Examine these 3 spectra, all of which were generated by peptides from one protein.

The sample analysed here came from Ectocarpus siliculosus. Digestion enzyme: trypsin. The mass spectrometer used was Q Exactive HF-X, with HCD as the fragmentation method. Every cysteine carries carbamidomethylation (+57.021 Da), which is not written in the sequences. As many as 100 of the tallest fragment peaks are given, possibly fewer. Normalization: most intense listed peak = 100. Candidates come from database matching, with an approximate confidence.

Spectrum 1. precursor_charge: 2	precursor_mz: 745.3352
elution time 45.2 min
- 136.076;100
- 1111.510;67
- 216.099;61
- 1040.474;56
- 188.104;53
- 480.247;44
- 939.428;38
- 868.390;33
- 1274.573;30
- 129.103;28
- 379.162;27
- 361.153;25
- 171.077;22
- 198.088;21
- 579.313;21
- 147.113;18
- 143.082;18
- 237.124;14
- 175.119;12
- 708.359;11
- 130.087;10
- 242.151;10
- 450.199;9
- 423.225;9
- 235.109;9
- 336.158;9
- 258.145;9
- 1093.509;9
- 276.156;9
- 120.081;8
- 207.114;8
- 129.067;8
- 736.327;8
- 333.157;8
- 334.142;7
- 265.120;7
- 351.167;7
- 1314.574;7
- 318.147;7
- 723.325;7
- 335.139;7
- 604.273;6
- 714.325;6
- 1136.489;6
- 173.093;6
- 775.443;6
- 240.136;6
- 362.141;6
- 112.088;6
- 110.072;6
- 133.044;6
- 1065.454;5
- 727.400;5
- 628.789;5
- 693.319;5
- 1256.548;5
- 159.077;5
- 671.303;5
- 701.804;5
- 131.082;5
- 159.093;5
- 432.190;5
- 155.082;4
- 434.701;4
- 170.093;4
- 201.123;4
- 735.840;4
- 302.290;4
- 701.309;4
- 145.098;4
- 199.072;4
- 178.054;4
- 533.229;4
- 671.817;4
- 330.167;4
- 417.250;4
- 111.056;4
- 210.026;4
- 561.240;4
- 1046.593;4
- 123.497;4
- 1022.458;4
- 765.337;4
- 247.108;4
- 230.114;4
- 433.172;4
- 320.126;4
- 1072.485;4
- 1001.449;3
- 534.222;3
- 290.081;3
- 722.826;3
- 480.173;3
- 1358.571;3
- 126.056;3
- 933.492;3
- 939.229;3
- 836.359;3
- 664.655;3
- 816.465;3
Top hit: NTYATACEVGFEK
Estimated probability: 0.99
Peak identities:
147.113 y1
276.156 y2
423.225 y3
480.247 y4
579.313 y5
708.359 y6
868.390 y7
434.701 y7++
939.428 y8
1040.474 y9
1111.510 y10
1274.573 y11
216.099 b2
379.162 b3
450.199 b4
129.103 y1-H2O
130.087 y1-NH3
258.145 y2-H2O
1022.458 y9-H2O
1093.509 y10-H2O
628.789 y11-H2O++
198.088 b2-H2O
199.072 b2-NH3
361.153 b3-H2O
432.190 b4-H2O
433.172 b4-NH3
534.222 b5-NH3
604.273 b6-H2O
188.104 a2
351.167 a3
736.327 precursor-H2O++
145.098 internal AT-CO
155.082 internal AT-H2O
173.093 internal AT
207.114 internal YA-CO
235.109 internal YA
237.124 internal TY-CO
247.108 internal TY-H2O
265.120 internal TY
290.081 internal CE
318.147 internal TYA-H2O
334.142 internal GFE
336.158 internal TYA
120.081 Imm-F
133.044 Imm-C(cam)
136.076 Imm-Y

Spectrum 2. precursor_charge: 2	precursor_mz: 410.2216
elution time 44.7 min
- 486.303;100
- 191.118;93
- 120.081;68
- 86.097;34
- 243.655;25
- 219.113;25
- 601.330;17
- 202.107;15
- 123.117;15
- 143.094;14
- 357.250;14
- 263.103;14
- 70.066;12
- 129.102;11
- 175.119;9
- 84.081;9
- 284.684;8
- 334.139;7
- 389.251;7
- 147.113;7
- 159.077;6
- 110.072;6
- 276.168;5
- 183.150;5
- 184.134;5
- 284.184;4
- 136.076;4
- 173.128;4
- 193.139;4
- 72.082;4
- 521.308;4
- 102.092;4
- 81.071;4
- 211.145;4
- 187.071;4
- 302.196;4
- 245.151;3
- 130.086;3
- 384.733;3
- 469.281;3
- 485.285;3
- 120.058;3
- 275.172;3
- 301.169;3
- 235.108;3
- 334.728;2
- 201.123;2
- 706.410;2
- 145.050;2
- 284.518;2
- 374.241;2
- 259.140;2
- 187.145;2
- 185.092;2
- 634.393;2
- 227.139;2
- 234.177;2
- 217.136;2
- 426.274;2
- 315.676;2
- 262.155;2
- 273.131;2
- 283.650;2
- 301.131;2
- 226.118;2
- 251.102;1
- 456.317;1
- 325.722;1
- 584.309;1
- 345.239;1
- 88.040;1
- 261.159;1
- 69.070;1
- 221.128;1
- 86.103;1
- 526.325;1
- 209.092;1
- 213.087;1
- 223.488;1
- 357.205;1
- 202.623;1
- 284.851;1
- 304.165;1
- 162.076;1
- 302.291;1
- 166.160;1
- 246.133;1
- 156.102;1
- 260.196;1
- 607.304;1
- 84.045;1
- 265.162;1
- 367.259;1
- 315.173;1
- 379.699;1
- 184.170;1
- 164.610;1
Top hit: AFDPLTR
Estimated probability: 0.95
Peak identities:
175.119 y1
276.168 y2
389.251 y3
486.303 y4
243.655 y4++
601.330 y5
301.169 y5++
219.113 b2
334.139 b3
259.140 y2-NH3
469.281 y4-NH3
584.309 y5-NH3
191.118 a2
183.150 internal PL-CO
185.092 internal DP-CO
211.145 internal PL
213.087 internal DP
235.108 internal FD-CO
263.103 internal FD
70.066 Imm-P
86.097 Imm-L/I
88.040 Imm-D
120.081 Imm-F

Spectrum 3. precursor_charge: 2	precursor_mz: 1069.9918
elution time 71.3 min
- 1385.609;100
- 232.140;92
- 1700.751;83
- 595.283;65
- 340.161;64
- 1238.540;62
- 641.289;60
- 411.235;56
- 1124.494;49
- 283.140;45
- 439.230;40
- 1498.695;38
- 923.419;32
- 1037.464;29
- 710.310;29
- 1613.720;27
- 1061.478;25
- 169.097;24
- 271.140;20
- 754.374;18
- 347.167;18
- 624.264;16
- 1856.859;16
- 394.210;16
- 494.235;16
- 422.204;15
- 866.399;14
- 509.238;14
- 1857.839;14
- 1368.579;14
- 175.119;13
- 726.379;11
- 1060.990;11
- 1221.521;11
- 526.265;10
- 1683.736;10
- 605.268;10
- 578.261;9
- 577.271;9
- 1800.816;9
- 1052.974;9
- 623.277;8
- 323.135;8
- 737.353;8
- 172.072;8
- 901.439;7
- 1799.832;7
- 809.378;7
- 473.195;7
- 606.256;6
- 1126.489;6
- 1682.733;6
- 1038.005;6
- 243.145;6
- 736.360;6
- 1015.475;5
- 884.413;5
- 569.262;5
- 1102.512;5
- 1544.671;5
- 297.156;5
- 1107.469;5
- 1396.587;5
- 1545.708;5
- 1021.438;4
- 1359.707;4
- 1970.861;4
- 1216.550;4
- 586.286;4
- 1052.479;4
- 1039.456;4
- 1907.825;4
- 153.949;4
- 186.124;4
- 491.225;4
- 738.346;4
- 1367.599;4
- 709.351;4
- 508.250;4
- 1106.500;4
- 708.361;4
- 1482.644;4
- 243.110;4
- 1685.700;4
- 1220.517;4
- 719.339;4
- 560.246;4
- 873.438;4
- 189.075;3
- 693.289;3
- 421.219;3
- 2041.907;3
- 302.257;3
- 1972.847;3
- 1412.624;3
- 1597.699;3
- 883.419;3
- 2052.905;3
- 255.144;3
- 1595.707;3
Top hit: PANGVSDIFNSNGGVDTFDGR
Estimated probability: 0.99
Peak identities:
175.119 y1
232.140 y2
347.167 y3
494.235 y4
595.283 y5
710.310 y6
809.378 y7
866.399 y8
923.419 y9
1037.464 y10
1124.494 y11
1238.540 y12
1385.609 y13
1498.695 y14
1613.720 y15
1700.751 y16
1799.832 y17
2041.907 y20
169.097 b2
283.140 b3
340.161 b4
439.230 b5
526.265 b6
641.289 b7
754.374 b8
901.439 b9
1015.475 b10
1102.512 b11
1216.550 b12
1907.825 b19
577.271 y5-H2O
578.261 y5-NH3
693.289 y6-NH3
1107.469 y11-NH3
1221.521 y12-NH3
1367.599 y13-H2O
1368.579 y13-NH3
1595.707 y15-H2O
1682.733 y16-H2O
1683.736 y16-NH3
323.135 b4-NH3
421.219 b5-H2O
422.204 b5-NH3
508.250 b6-H2O
509.238 b6-NH3
623.277 b7-H2O
624.264 b7-NH3
736.360 b8-H2O
737.353 b8-NH3
884.413 b9-NH3
255.144 a3
411.235 a5
726.379 a8
1060.990 precursor-H2O++
1061.478 precursor-NH3++
172.072 internal NG
243.110 internal ANG
271.140 internal NGV

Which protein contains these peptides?
Alkaline phosphatase (Esi_0016_0048, D7FLI4).

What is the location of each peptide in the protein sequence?
AFDPLTR (80-86), NTYATACEVGFEK (161-173), PANGVSDIFNSNGGVDTFDGR (388-408).

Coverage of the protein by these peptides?
8% of the protein: 41 of 503 residues.